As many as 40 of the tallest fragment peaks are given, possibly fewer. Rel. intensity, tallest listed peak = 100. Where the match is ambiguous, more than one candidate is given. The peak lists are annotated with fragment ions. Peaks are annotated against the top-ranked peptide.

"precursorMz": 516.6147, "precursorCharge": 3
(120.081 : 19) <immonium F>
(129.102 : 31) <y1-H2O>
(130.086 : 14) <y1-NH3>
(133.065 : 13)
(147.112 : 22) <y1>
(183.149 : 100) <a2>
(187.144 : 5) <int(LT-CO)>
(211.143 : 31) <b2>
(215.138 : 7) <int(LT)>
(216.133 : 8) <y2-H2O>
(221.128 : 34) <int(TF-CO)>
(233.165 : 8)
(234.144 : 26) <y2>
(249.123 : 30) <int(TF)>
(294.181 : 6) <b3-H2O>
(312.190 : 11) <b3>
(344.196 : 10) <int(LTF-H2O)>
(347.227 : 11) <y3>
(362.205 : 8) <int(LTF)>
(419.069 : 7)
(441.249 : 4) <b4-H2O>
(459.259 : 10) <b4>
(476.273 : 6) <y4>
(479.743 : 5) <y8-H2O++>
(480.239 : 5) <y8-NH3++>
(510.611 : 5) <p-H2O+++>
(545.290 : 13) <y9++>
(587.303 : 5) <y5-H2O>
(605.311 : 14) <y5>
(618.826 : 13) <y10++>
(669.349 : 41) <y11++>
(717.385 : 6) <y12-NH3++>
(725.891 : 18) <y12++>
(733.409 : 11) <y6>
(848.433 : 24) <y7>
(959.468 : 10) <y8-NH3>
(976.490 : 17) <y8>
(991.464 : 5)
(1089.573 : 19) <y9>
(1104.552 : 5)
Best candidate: PLTFLQDKEELSK [99%]
Modifications: none
Precursor error: -1.3 ppm
Bonds covered: 12 of 12
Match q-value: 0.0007
Termini: one end was not made by the enzyme
Stretches of unproven order: none

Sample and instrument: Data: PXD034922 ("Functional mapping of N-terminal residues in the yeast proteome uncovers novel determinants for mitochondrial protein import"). organism=Saccharomyces cerevisiae. Sample details: strain: BY4741; material: cells; genotype: ARD1-protein A tagged; treatment: bait Ard1p (NatA); extract: IgG affinity purification of translating ribosomes (sel-TRAP). Digested with trypsin. Acquisition: HCD on Q Exactive.